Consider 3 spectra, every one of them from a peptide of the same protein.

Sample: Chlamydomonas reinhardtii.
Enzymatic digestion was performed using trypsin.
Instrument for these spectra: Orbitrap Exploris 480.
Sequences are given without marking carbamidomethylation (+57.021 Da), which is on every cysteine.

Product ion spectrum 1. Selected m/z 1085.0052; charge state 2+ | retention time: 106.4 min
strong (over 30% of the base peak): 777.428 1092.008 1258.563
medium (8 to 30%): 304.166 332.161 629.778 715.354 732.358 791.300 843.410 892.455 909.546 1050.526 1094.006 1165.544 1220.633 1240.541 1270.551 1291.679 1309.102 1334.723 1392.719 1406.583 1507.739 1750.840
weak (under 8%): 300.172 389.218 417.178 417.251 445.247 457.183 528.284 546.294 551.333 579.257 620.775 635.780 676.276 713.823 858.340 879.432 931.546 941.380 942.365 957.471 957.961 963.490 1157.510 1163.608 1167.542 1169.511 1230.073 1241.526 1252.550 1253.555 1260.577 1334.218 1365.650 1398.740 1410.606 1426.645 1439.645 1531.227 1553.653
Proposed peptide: PGDYGWDSAGLSADPETFKR
Match confidence: 90%
Fragment matches:
y4: 551.333
b6: 676.276
y6: 777.428
b7: 791.300
y7: 892.455
y8: 963.490
y9: 1050.526
y10: 1163.608
y11: 1220.633
y12: 1291.679

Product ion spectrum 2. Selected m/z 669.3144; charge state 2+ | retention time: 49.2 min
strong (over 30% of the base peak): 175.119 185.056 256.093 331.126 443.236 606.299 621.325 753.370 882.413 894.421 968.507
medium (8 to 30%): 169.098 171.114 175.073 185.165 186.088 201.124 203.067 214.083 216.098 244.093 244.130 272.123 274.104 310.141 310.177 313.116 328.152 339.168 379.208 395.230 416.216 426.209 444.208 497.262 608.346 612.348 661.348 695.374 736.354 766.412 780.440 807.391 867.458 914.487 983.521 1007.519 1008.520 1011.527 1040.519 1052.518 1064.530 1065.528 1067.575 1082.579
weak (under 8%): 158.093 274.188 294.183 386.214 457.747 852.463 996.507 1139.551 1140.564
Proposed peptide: DSAGLSADPETFK
Match confidence: 99%
Fragment matches:
a2: 175.073
b2-H2O: 185.056
b2: 203.067
internal-SAG: 216.098
b3-H2O: 256.093
b3: 274.104
y2: 294.183
internal-PET-H2O: 310.141
b4-H2O: 313.116
internal-PET: 328.152
b4: 331.126
y3: 395.230
a5: 416.216
b5: 444.208
y5: 621.325
y6: 736.354
y7: 807.391
y8: 894.421
y10: 1064.530
y10 isotope: 1065.528

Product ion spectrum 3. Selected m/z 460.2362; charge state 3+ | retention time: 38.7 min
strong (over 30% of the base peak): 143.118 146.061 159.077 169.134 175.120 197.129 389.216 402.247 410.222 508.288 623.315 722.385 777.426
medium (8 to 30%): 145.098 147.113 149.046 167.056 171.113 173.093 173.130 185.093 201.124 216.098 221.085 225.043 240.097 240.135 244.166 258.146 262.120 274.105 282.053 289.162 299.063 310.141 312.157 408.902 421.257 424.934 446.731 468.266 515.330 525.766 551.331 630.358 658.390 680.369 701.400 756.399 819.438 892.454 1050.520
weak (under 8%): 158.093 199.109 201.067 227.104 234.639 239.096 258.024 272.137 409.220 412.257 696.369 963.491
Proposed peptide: SAGLSADPETFKR
Match confidence: 99%
Fragment matches:
y1-NH3: 158.093
b2: 159.077
y1: 175.120
b3: 216.098
internal-GLS-H2O: 240.135
internal-GLS: 258.146
internal-SAD: 274.105
y6++: 389.216
y7++: 446.731
y9++: 525.766
y4: 551.331
y5: 680.369
y6: 777.426
y7: 892.454
y8: 963.491
y9: 1050.520

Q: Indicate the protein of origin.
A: Chlorophyll a-b binding protein, chloroplastic (Lhcb3, Q9ZSJ4).

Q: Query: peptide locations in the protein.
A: PGDYGWDSAGLSADPETFKR (77-96), DSAGLSADPETFK (83-95), SAGLSADPETFKR (84-96).

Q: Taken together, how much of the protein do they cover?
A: Sequence coverage: 20/268 residues, 7%.